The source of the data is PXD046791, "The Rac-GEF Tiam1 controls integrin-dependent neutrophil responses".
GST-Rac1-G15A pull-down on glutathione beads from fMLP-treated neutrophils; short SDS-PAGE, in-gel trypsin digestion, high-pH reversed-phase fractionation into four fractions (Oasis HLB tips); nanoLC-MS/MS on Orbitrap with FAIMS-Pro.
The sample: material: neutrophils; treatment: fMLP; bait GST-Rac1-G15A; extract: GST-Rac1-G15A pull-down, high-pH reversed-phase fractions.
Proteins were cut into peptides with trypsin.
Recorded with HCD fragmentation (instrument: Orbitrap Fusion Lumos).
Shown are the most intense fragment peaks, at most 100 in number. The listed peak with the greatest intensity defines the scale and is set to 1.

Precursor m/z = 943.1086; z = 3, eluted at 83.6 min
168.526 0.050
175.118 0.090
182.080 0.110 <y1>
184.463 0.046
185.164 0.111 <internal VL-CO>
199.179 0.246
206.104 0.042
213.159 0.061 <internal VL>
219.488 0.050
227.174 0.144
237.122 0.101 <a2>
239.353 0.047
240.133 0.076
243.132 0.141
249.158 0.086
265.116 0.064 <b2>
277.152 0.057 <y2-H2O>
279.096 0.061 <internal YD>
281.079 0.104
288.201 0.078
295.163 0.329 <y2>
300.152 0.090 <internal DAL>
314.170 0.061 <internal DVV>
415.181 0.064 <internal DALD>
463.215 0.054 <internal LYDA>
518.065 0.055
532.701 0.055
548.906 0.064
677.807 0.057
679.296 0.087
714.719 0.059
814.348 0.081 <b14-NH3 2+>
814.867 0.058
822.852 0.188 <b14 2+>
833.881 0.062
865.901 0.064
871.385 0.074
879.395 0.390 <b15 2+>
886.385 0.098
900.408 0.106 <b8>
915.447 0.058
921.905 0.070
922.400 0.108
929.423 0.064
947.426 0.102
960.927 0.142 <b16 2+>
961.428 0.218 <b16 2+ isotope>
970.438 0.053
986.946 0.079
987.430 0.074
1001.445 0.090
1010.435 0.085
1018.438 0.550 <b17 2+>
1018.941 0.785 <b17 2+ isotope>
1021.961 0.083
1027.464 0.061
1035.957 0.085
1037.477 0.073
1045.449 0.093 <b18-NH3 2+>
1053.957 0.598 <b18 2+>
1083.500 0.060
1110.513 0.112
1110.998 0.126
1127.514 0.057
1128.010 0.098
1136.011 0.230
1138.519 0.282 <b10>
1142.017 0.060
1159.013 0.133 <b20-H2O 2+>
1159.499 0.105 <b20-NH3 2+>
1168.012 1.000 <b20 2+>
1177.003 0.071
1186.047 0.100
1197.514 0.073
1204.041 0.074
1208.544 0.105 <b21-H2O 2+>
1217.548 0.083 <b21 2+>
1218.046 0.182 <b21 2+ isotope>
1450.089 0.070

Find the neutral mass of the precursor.
2826.304 Da, where the mass equals 3 times (m/z − 1.00728).

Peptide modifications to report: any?
Yes, the peptide is modified: oxidation on M14.

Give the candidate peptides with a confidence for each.
  TYLNGDHVTHPDFM(+15.99)LYDALDVVLY (95%)